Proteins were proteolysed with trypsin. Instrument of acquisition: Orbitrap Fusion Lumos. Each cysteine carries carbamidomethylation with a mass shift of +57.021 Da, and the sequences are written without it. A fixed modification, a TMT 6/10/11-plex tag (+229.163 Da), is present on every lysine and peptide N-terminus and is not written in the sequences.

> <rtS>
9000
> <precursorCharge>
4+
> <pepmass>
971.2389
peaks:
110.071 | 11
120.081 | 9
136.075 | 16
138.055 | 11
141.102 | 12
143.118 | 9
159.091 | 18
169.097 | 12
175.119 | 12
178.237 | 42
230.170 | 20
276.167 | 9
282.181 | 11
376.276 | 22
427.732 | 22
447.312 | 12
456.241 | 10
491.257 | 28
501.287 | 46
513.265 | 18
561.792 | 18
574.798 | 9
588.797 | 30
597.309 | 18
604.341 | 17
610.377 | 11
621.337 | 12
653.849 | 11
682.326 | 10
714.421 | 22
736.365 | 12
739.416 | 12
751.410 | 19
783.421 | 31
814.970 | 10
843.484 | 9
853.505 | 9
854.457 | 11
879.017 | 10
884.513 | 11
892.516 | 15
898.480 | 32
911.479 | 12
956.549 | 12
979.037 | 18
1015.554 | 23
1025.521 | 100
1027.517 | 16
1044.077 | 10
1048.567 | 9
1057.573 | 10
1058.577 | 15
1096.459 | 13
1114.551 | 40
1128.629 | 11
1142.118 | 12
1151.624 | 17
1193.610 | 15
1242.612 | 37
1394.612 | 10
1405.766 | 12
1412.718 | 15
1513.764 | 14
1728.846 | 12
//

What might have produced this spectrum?
VGDPGQAGNPALVSAYGAGLEGGTTGIQSEFFINTTR
P(correct): 99%

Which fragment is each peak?
175.119 is y1+ | 276.167 is y2+ | 491.257 is y4+ | 604.341 is y5+ | 751.410 is y6+ | 898.480 is y7+ | 1027.517 is y8+ | 1114.551 is y9+ | 1242.612 is y10+ | 1412.718 is y12+ | 1513.764 is y13+ | 1728.846 is y16+ | 501.287 is b3+ | 783.421 is b6+ | 854.457 is b7+ | 911.479 is b8+ | 1025.521 is b9+ | 1193.610 is b11+ | 1405.766 is b13+ | 141.102 is int(PA-CO) | 169.097 is int(PA) | 282.181 is int(PAL) | 120.081 is Imm-F | 136.075 is Imm-Y | 230.170 is whole tag